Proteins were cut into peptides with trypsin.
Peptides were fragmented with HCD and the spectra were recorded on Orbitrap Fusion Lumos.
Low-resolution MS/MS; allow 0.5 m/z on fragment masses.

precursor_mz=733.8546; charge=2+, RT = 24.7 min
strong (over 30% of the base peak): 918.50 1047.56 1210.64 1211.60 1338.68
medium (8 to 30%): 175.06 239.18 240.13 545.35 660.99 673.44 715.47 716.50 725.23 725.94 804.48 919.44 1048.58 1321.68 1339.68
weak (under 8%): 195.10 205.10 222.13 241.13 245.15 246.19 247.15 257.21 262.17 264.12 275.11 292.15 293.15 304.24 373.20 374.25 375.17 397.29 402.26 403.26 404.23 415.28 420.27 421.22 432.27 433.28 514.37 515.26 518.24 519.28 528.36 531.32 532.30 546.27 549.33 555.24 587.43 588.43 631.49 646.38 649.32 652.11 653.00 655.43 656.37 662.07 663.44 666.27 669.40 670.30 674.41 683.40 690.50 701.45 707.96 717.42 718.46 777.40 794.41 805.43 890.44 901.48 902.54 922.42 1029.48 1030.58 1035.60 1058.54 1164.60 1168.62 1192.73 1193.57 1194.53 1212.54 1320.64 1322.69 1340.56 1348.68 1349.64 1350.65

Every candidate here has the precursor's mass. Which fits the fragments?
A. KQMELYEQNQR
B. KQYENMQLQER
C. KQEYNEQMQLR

The answer is KQYENMQLQER, option B.

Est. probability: 99%
Annotated peaks: 175.06 is y1, 239.18 is b2-H2O, 240.13 is b2-NH3, 257.21 is b2, 304.24 is y2, 402.26 is b3-H2O, 403.26 is b3-NH3, 415.28 is y3-NH3, 420.27 is b3, 432.27 is y3, 433.28 is y3 isotope, 528.36 is y4-NH3, 532.30 is b4-NH3, 545.35 is y4, 546.27 is y4 isotope, 549.33 is b4, 646.38 is b5-NH3, 655.43 is y5-H2O, 656.37 is y5-NH3, 660.99 is y10-H2O++, 673.44 is y5, 674.41 is y5 isotope, 725.23 is prec-H2O++, 794.41 is b6, 804.48 is y6, 805.43 is y6 isotope, 901.48 is y7-NH3, 902.54 is y7-NH3 isotope, 918.50 is y7, 919.44 is y7 isotope, 922.42 is b7, 1029.48 is y8-H2O, 1030.58 is y8-NH3, 1035.60 is b8, 1047.56 is y8, 1048.58 is y8 isotope, 1193.57 is y9-NH3, 1194.53 is y9-NH3 isotope, 1210.64 is y9, 1211.60 is y9 isotope, 1320.64 is y10-H2O, 1321.68 is y10-NH3, 1322.69 is y10-NH3 isotope, 1338.68 is y10, 1339.68 is y10 isotope